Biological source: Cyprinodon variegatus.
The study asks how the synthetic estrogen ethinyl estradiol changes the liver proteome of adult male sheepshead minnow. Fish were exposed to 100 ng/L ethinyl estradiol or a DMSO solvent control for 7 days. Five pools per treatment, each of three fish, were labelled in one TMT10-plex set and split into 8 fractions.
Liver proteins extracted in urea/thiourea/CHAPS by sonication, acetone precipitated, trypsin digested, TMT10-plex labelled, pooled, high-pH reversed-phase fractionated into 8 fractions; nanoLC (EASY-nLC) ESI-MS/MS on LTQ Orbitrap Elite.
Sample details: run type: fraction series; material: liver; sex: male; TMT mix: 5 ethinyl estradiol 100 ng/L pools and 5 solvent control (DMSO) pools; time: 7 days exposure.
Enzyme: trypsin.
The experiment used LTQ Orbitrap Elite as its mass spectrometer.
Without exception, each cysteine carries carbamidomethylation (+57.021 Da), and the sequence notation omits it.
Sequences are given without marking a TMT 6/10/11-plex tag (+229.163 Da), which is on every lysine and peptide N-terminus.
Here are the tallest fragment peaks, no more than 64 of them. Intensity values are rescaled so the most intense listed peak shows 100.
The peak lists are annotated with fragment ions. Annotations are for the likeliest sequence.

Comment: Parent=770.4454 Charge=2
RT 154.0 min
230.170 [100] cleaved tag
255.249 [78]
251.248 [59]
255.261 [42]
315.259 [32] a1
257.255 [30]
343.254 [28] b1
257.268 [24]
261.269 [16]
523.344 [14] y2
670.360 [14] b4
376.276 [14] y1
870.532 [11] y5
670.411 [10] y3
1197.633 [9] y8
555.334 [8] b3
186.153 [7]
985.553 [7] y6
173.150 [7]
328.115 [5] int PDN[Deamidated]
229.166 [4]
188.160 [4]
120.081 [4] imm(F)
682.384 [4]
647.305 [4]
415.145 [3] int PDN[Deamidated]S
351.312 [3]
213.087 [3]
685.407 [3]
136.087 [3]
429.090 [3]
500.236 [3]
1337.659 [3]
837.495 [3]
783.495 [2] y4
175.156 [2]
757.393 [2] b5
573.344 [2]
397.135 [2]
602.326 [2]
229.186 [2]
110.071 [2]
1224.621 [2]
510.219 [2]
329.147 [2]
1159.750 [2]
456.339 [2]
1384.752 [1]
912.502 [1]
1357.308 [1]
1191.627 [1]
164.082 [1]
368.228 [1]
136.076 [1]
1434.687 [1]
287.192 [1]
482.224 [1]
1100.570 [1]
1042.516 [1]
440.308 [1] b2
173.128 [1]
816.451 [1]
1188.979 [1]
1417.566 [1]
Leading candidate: LPDN[Deamidated]SLFFK
Match confidence: firm
Calculated mass: 1538.8750 Da; Error: +0.8 ppm; Explained intensity: 44%; Backbone bonds with an ion: 8 of 8